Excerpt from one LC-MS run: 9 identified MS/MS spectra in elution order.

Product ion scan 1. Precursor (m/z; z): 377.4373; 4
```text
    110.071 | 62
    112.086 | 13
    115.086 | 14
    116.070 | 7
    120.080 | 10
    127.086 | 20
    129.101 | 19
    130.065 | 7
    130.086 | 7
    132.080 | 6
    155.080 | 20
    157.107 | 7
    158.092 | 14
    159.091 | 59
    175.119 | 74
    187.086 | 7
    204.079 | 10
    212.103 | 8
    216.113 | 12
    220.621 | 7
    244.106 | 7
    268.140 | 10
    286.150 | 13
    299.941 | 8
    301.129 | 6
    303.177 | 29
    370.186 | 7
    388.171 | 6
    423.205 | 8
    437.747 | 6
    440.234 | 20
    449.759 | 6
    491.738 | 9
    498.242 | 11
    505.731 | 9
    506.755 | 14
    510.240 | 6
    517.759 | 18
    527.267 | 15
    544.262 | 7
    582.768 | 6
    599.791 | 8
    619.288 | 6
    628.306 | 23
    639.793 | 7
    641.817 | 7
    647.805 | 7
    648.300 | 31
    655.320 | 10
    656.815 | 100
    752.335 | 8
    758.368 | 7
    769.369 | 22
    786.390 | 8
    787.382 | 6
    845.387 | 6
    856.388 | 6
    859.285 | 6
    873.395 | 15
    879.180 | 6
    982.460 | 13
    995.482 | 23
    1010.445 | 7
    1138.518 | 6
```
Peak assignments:
- 175.119: y1
- 303.177: y2
- 440.234: y3
- 220.621: y3++
- 527.267: y4
- 655.320: y5
- 769.369: y6
- 506.755: y8++
- 599.791: y9++
- 628.306: y10++
- 656.815: y11++
- 157.107: y1-H2O
- 158.092: y1-NH3
- 286.150: y2-NH3
- 423.205: y3-NH3
- 510.240: y4-NH3
- 752.335: y6-NH3
- 995.482: y8-NH3
- 498.242: y8-NH3++
- 647.805: y11-H2O++
- 648.300: y11-NH3++
- 127.086: int PG-CO
- 155.080: int PG
- 212.103: int PGG
- 216.113: int GW-CO
- 244.106: int GW
- 301.129: int GGW
- 544.262: int WSRN
- 110.071: H immonium
- 112.086: R-NH3 immonium
- 159.091: W immonium
Likeliest peptide: PPGGWSRNQSHQR (99%)
Share of listed intensity explained: 70%

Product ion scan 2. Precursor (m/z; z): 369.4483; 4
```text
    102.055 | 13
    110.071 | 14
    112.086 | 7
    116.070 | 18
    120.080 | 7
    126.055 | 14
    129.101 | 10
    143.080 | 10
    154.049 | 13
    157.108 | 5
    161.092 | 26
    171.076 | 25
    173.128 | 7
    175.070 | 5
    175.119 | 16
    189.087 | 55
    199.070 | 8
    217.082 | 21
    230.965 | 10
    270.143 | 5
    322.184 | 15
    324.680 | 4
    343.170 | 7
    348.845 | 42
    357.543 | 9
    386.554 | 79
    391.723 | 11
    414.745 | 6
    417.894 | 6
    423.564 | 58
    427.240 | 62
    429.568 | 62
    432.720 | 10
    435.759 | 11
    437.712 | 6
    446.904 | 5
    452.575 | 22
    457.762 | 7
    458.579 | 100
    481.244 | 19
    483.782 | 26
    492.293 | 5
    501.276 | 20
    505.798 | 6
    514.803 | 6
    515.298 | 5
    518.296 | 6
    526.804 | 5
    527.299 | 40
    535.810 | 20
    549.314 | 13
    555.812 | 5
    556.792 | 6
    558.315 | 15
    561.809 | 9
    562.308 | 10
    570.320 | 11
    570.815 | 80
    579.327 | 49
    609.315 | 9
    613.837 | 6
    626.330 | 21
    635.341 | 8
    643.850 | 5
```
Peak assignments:
- 175.119: y1
- 322.184: y5++
- 492.293: y8++
- 535.810: y9++
- 357.543: y9+++
- 579.327: y10++
- 386.554: y10+++
- 643.850: y11++
- 429.568: y11+++
- 458.579: y12+++
- 189.087: b2
- 157.108: y1-H2O
- 626.330: y5-NH3
- 391.723: y6-NH3++
- 427.240: y7-NH3++
- 483.782: y8-NH3++
- 526.804: y9-H2O++
- 527.299: y9-NH3++
- 570.320: y10-H2O++
- 570.815: y10-NH3++
- 635.341: y11-NH3++
- 171.076: b2-H2O
- 161.092: a2
- 175.070: int SS
- 199.070: int SE-H2O
- 217.082: int SE
- 102.055: E immonium
- 112.086: R-NH3 immonium
Likeliest peptide: TSESSLARPRQSR (99%)
Share of listed intensity explained: 65%

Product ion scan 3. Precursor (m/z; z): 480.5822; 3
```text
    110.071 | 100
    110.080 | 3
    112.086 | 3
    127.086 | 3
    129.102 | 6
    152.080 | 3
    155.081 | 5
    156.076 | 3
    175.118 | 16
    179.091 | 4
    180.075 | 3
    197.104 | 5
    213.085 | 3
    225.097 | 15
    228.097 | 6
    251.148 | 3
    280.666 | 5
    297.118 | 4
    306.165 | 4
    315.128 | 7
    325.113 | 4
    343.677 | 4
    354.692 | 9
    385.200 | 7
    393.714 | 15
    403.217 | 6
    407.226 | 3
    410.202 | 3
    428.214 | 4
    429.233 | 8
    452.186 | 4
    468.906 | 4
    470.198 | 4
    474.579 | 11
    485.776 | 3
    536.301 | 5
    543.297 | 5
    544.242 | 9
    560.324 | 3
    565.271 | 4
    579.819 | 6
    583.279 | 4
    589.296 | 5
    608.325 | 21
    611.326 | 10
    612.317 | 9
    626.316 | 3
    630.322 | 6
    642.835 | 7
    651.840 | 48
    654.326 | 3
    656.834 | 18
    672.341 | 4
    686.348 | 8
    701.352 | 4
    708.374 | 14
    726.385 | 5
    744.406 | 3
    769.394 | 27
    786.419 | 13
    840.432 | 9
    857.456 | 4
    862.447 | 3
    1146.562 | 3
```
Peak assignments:
- 175.118: y1
- 560.324: y4
- 280.666: y4++
- 786.419: y6
- 393.714: y6++
- 857.456: y7
- 429.233: y7++
- 485.776: y8++
- 536.301: y9++
- 579.819: y10++
- 608.325: y11++
- 651.840: y12++
- 225.097: b2
- 470.198: b5
- 583.279: b6
- 654.326: b7
- 543.297: y4-NH3
- 672.341: y5-NH3
- 769.394: y6-NH3
- 385.200: y6-NH3++
- 840.432: y7-NH3
- 642.835: y12-H2O++
- 452.186: b5-H2O
- 565.271: b6-H2O
- 197.104: a2
- 474.579: precursor-H2O+++
- 110.071: H immonium
- 112.086: R-NH3 immonium
Likeliest peptide: HSGSTLAPEQTRR (99%)
Share of listed intensity explained: 65%

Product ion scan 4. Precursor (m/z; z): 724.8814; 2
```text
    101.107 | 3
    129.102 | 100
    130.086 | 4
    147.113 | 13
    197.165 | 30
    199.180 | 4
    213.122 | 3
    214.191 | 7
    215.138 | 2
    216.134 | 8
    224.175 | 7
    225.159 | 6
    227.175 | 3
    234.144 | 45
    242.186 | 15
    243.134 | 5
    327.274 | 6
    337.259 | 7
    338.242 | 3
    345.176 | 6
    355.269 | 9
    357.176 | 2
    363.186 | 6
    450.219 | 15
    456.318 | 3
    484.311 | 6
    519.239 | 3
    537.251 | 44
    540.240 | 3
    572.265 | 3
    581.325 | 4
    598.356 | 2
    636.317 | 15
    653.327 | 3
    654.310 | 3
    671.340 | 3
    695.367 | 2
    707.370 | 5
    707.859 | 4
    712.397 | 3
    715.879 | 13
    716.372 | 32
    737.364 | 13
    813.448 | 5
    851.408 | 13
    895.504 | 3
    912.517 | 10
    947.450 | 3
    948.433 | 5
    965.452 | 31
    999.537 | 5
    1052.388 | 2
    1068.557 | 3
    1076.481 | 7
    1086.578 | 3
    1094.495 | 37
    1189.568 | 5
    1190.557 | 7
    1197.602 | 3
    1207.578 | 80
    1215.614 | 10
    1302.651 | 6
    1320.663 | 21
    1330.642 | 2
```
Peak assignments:
- 147.113: y1
- 234.144: y2
- 363.186: y3
- 450.219: y4
- 537.251: y5
- 636.317: y6
- 737.364: y7
- 851.408: y8
- 965.452: y9
- 1094.495: y10
- 1207.578: y11
- 1320.663: y12
- 242.186: b2
- 355.269: b3
- 484.311: b4
- 598.356: b5
- 712.397: b6
- 813.448: b7
- 912.517: b8
- 999.537: b9
- 1086.578: b10
- 1215.614: b11
- 1302.651: b12
- 129.102: y1-H2O
- 130.086: y1-NH3
- 216.134: y2-H2O
- 345.176: y3-H2O
- 519.239: y5-H2O
- 947.450: y9-H2O
- 948.433: y9-NH3
- 1076.481: y10-H2O
- 1189.568: y11-H2O
- 1190.557: y11-NH3
- 224.175: b2-H2O
- 225.159: b2-NH3
- 337.259: b3-H2O
- 338.242: b3-NH3
- 581.325: b5-NH3
- 695.367: b6-NH3
- 1068.557: b10-H2O
- 1197.602: b11-H2O
- 101.107: a1
- 214.191: a2
- 327.274: a3
- 456.318: a4
- 715.879: precursor-H2O++
- 716.372: precursor-NH3++
- 199.180: int IL-CO
- 215.138: int LE-CO
- 227.175: int IL
- 243.134: int LE
- 357.176: int LEN
Likeliest peptide: KILENNTVSSESK (99%)
Share of listed intensity explained: 91%

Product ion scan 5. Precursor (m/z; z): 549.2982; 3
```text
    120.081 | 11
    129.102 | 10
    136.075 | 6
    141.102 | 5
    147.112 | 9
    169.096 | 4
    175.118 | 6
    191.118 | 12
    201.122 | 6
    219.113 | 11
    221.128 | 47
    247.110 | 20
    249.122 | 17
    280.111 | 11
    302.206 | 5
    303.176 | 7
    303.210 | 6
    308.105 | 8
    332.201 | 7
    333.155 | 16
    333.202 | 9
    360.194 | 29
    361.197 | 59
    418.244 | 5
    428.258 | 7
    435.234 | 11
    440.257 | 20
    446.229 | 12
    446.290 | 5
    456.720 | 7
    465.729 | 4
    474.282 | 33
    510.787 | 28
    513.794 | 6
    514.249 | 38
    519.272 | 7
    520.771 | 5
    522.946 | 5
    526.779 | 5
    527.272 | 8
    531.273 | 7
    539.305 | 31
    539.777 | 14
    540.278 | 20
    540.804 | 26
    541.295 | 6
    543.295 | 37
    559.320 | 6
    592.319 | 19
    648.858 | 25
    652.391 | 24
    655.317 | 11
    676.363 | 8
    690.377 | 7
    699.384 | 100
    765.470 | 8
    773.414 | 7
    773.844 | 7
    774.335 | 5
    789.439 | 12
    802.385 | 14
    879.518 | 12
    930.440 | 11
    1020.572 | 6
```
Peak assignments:
- 147.112: y1
- 1020.572: y8
- 510.787: y8++
- 592.319: y9++
- 648.858: y10++
- 699.384: y11++
- 249.122: b2
- 129.102: y1-H2O
- 690.377: y11-H2O++
- 221.128: a2
- 543.295: precursor-H2O+++
- 120.081: F immonium
- 136.075: Y immonium
Likeliest peptide: TFTLYPQLNRHQK (90%)
Share of listed intensity explained: 34%

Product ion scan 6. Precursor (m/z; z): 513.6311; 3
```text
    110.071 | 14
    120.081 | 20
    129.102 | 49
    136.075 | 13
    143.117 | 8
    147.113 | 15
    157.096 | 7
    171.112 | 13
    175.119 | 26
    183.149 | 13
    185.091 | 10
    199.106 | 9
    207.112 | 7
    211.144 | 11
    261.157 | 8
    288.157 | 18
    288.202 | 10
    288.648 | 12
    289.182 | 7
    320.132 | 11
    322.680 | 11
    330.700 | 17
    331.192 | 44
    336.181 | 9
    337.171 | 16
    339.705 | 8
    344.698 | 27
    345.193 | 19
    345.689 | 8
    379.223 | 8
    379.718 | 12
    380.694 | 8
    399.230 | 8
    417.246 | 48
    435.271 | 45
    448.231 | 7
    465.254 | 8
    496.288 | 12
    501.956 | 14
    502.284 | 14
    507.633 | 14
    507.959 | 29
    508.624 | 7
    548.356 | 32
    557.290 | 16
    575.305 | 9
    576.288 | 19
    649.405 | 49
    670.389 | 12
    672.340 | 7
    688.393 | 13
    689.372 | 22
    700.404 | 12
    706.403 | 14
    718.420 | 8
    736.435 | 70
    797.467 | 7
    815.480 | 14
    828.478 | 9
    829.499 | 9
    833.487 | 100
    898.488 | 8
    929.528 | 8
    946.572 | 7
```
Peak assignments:
- 175.119: y1
- 288.202: y2
- 435.271: y3
- 548.356: y4
- 649.405: y5
- 736.435: y6
- 833.487: y7
- 417.246: y7++
- 946.572: y8
- 670.389: y11++
- 465.254: b4
- 706.403: b6
- 718.420: y6-H2O
- 815.480: y7-H2O
- 320.132: b3-NH3
- 448.231: b4-NH3
- 575.305: b5-H2O
- 576.288: b5-NH3
- 288.157: b5-H2O++
- 288.648: b5-NH3++
- 688.393: b6-H2O
- 689.372: b6-NH3
- 344.698: b6-H2O++
- 345.193: b6-NH3++
- 507.633: precursor-H2O+++
- 507.959: precursor-NH3+++
- 157.096: int PS-CO
- 183.149: int LP-CO
- 185.091: int PS
- 211.144: int LP
- 110.071: H immonium
- 120.081: F immonium
Likeliest peptide: QAHKQLPSTLFLR (99%)
Share of listed intensity explained: 64%

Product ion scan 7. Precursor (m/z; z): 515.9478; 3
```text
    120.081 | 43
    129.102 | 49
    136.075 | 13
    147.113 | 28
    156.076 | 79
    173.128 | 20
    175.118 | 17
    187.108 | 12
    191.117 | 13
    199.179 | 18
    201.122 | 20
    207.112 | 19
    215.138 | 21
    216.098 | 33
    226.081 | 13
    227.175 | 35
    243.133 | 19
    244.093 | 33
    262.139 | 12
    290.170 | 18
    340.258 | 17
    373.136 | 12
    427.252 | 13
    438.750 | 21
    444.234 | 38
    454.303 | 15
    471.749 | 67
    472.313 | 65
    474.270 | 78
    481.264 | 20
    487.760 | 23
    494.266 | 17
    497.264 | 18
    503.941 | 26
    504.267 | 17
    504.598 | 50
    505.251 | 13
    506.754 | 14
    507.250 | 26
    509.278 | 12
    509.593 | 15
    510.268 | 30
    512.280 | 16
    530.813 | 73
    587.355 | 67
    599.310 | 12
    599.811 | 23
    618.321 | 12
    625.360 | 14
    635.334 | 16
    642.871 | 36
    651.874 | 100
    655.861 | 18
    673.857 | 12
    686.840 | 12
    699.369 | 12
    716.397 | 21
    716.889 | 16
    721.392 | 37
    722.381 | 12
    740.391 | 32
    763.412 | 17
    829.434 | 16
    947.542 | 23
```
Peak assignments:
- 147.113: y1
- 763.412: y6
- 438.750: y7++
- 947.542: y8
- 474.270: y8++
- 530.813: y9++
- 587.355: y10++
- 651.874: y11++
- 716.397: y12++
- 244.093: b2
- 373.136: b3
- 129.102: y1-H2O
- 642.871: y11-H2O++
- 226.081: b2-H2O
- 216.098: a2
- 510.268: precursor-NH3+++
- 427.252: int ELIA
Likeliest peptide: NEELIALC(+57.02)QKSLK (99%)
Share of listed intensity explained: 38%

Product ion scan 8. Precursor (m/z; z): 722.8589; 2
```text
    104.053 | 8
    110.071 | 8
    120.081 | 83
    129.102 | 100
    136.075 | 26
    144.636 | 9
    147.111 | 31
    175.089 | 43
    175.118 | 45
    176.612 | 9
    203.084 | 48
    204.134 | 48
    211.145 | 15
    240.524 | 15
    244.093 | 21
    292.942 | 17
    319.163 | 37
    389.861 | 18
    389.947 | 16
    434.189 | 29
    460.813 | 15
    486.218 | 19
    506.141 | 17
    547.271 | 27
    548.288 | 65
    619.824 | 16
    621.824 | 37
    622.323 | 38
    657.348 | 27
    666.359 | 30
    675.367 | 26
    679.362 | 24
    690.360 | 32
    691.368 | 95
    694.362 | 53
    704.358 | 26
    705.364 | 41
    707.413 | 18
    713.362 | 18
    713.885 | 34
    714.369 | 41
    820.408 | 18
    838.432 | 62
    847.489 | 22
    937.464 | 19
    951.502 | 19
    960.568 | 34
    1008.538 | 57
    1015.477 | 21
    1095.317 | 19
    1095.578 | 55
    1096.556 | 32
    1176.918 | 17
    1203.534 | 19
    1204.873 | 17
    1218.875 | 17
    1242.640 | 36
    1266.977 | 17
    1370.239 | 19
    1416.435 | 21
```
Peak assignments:
- 147.111: y1
- 204.134: y2
- 319.163: y3
- 434.189: y4
- 547.271: y5
- 675.367: y6
- 838.432: y7
- 1008.538: y9
- 1095.578: y10
- 548.288: y10++
- 1242.640: y11
- 621.824: y11++
- 657.348: y12++
- 203.084: b2
- 129.102: y1-H2O
- 175.089: a2
- 104.053: M immonium
- 120.081: F immonium
- 136.075: Y immonium
- 622.323: y11++ 13C
Likeliest peptide: MAFSGIYKLDDGK (99%)
Share of listed intensity explained: 48%

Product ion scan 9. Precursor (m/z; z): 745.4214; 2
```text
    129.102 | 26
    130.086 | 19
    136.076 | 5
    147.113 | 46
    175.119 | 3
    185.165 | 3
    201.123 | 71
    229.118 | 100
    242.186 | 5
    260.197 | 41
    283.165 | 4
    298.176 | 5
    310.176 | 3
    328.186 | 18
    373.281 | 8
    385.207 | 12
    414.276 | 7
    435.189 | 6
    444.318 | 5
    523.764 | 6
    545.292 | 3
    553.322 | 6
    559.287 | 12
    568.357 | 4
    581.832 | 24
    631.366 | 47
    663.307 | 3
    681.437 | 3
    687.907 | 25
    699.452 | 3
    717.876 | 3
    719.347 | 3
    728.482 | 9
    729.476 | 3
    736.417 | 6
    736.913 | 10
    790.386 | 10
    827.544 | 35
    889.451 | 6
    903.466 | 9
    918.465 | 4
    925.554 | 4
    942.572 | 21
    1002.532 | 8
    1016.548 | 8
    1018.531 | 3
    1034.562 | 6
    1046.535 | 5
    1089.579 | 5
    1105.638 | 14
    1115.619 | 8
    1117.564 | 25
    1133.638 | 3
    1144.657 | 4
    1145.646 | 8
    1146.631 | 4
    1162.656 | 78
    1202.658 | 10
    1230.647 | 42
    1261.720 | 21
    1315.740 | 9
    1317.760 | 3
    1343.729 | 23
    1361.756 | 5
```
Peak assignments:
- 147.113: y1
- 260.197: y2
- 373.281: y3
- 444.318: y4
- 728.482: y6
- 827.544: y7
- 414.276: y7++
- 942.572: y8
- 1105.638: y9
- 553.322: y9++
- 1162.656: y10
- 581.832: y10++
- 1261.720: y11
- 631.366: y11++
- 687.907: y12++
- 229.118: b2
- 328.186: b3
- 385.207: b4
- 918.465: b8
- 1046.535: b9
- 523.764: b9++
- 1117.564: b10
- 559.287: b10++
- 1230.647: b11
- 1343.729: b12
- 129.102: y1-H2O
- 130.086: y1-NH3
- 242.186: y2-H2O
- 925.554: y8-NH3
- 310.176: b3-H2O
- 201.123: a2
- 1018.531: a9
- 1202.658: a11
- 1315.740: a12
- 736.417: precursor-H2O++
- 736.913: precursor-NH3++
- 435.189: int VGYD
- 136.076: Y immonium
Likeliest peptide: DLVGYDVRQALLK (99%)
Share of listed intensity explained: 87%

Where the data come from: Conditions of this sample: run type: standard. Tandem mass spectra were obtained by HCD. Sample: chemically synthesised peptides.